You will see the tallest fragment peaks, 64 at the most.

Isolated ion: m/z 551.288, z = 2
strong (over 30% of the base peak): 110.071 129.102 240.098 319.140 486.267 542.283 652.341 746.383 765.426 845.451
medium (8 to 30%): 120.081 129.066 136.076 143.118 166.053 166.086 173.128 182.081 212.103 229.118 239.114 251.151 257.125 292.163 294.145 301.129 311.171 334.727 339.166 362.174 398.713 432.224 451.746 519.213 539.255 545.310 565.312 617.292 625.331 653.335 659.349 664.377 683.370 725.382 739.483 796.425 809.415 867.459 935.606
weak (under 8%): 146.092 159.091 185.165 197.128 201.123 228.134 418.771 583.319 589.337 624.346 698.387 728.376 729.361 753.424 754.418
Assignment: QQVSNLIHY (confidence 0.99)
Modifications: none | Formula: C49H76N14O15 | Monoisotopic mass: 1100.5615 Da | Bond coverage: 7 of 8 | From protein: Neutral cholesterol ester hydrolase 1 (NCEH1, Q6PIU2)
Fragment ions: 182.081 [y1], 319.140 [y2], 432.224 [y3], 545.310 [y4], 659.349 [y5], 746.383 [y6], 845.451 [y7], 257.125 [b2], 301.129 [y2-H2O], 728.376 [y6-H2O], 729.361 [y6-NH3], 239.114 [b2-H2O], 240.098 [b2-NH3], 339.166 [b3-NH3], 539.255 [b5-H2O], 652.341 [b6-H2O], 765.426 [b7-H2O], 451.746 [b8-H2O²⁺], 542.283 [prec-H2O²⁺], 228.134 [int. QV], 251.151 [int. IH], 110.071 [immonium H], 136.076 [immonium Y]

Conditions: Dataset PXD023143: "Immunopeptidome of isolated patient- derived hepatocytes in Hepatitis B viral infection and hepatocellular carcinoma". organism=Homo sapiens. Recorded for this sample: extract: HLA-I bound peptides (immunoprecipitation). Digestion enzyme: none used. Fragment spectra were generated by HCD and measured on Orbitrap Fusion Lumos.